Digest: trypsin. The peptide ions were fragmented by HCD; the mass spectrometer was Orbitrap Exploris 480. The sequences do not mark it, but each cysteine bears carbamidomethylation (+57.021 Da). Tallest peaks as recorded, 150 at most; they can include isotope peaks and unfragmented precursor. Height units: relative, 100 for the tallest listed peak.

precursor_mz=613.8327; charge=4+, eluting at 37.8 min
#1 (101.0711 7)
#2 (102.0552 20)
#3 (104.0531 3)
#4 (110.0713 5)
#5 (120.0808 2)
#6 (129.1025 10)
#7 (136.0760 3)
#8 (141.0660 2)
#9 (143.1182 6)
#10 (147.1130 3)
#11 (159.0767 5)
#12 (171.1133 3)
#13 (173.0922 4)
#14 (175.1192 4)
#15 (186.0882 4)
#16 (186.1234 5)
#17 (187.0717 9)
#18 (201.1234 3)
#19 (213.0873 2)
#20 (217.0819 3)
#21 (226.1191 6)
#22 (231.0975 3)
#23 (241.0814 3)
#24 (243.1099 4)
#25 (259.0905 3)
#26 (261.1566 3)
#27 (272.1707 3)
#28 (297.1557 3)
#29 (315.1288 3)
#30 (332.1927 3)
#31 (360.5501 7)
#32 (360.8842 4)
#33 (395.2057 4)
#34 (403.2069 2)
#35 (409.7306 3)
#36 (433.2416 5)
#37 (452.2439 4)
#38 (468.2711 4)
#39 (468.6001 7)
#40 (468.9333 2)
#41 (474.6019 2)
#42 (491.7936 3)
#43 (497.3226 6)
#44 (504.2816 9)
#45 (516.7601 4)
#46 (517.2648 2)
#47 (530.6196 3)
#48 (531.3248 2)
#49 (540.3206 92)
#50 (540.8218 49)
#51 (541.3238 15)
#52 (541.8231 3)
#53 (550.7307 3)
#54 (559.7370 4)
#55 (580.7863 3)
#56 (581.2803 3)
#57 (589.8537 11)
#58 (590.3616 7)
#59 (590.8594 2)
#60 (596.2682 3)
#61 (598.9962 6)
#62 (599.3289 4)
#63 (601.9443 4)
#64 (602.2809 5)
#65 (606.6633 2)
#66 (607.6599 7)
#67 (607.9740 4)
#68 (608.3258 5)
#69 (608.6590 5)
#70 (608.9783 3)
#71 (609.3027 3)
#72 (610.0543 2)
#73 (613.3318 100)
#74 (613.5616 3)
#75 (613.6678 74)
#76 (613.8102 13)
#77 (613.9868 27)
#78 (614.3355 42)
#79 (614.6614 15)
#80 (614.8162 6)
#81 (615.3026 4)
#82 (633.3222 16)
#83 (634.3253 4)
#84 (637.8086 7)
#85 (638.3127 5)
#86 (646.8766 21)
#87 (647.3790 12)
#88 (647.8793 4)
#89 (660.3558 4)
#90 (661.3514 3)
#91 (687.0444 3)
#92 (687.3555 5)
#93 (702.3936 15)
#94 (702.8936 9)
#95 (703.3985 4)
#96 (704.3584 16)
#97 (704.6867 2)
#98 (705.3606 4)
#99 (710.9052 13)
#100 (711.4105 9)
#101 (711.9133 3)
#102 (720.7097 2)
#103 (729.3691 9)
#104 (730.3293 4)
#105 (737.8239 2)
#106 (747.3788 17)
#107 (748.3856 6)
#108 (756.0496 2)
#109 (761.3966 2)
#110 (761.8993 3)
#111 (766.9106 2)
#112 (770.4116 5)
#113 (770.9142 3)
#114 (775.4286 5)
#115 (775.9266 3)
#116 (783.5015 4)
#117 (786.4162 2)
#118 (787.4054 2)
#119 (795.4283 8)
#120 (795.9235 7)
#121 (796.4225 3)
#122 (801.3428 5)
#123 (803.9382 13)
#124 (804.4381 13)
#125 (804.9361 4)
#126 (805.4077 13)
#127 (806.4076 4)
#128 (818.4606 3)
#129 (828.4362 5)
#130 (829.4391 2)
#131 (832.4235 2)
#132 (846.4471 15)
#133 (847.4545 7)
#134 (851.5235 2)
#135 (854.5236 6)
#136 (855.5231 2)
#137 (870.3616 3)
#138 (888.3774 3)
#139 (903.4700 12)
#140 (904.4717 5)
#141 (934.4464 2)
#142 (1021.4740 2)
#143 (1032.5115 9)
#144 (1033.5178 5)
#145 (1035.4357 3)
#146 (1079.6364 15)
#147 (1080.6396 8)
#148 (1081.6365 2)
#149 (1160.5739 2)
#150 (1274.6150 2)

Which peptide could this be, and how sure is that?
* AVSHPPASVGEQNVPQAGTKPKPR, probability 0.99

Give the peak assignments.
mz,ion
175.1192,y1
272.1707,y2
497.3226,y4
854.5236,y8
491.7936,y9^2
1079.6364,y10
540.3206,y10^2
360.5501,y10^3
589.8537,y11^2
646.8766,y12^2
710.9052,y13^2
775.4286,y14^2
803.9382,y15^2
171.1133,b2
395.2057,b4
747.3788,b8
846.4471,b9
903.4700,b10
452.2439,b10^2
1032.5115,b11
516.7601,b11^2
1160.5739,b12
580.7863,b12^2
1274.6150,b13
637.8086,b13^2
702.3936,y13-NH3^2
766.9106,y14-NH3^2
795.4283,y15-NH3^2
729.3691,b8-H2O
828.4362,b9-H2O
143.1182,a2
141.0660,int AS-H2O
159.0767,int AS
187.0717,int GE
226.1191,int PQ
243.1099,int QN
297.1557,int PQA
315.1288,int GEQ
403.2069,int HPPA
101.0711,imm. Q
102.0552,imm. E
110.0713,imm. H
360.8842,y10^3 13C
517.2648,b11^2 13C
540.8218,y10^2 13C
541.3238,y10^2 13C2
541.8231,y10^2 13C3
638.3127,b13^2 13C
647.3790,y12^2 13C
647.8793,y12^2 13C2
702.8936,y13-NH3^2 13C
703.3985,y13-NH3^2 13C2
711.4105,y13^2 13C
711.9133,y13^2 13C2
748.3856,b8 13C
775.9266,y14^2 13C
795.9235,y15-NH3^2 13C
796.4225,y15-NH3^2 13C2
804.4381,y15^2 13C
804.9361,y15^2 13C2
829.4391,b9-H2O 13C
847.4545,b9 13C
855.5231,y8 13C
904.4717,b10 13C
1033.5178,b11 13C
1080.6396,y10 13C
1081.6365,y10 13C2

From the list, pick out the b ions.
b2, b4, b8, b9, b10, b11, b12 and b13.